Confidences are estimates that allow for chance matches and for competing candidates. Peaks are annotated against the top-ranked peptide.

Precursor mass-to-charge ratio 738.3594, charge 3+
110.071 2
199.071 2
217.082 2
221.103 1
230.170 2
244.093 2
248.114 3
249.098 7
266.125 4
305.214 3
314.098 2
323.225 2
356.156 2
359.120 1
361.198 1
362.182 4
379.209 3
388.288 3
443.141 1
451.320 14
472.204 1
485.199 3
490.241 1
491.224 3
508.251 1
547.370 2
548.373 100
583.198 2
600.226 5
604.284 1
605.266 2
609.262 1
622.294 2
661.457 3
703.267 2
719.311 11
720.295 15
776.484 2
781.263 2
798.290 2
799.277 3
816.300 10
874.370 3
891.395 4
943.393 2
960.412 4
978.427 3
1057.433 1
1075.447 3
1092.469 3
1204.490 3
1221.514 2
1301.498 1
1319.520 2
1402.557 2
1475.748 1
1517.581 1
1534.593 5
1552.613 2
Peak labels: immonium H = 110.071, internal-DT-H2O = 199.071, internal-DT = 217.082, internal-EN = 244.093, b2-H2O = 248.114, b2-NH3 = 249.098, b2 = 266.125, cleaved tag = 305.214, internal-PGSN = 356.156, internal-END = 359.120, b3-H2O = 361.198, b3-NH3 = 362.182, b3 = 379.209, y1 = 451.320, internal-LEND = 472.204, internal-PGSNE = 485.199, b4-H2O = 490.241, b4-NH3 = 491.224, b4 = 508.251, y2 = 548.373, internal-PGSNED = 600.226, b5-H2O = 604.284, b5-NH3 = 605.266, b5 = 622.294, y3 = 661.457, b6-NH3 = 720.295, y4 = 776.484, b8-NH3 = 874.370, b8 = 891.395, b9-H2O = 960.412, b9 = 978.427, b10-NH3 = 1075.447, b10 = 1092.469, b11-NH3 = 1204.490, b11 = 1221.514, b12-NH3 = 1319.520, b14-H2O = 1534.593, b14 = 1552.613
Suggested sequence: QHLENDPGSNEDTDIPK(+304.21)
Assignment confidence: almost certain, 99%
Other candidates: none close
Precursor mass error: -0.2 ppm
Explained intensity: 80%
Cleavages seen: 12 of 16
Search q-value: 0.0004
Protein match: Thioredoxin-like protein 1 (Txnl1, Q920J4)
Location: 105-121
Order not shown by the fragments: Q1-H2, D6-G8, D12-T13

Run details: The sample comes from Rattus norvegicus. Conditions of this sample: material: hippocampus; time: young adult (8 weeks old at start); tmt mix: ethanol gavage and water gavage rats; fraction: 21. Digested with trypsin. MS/MS acquired on Q Exactive HF.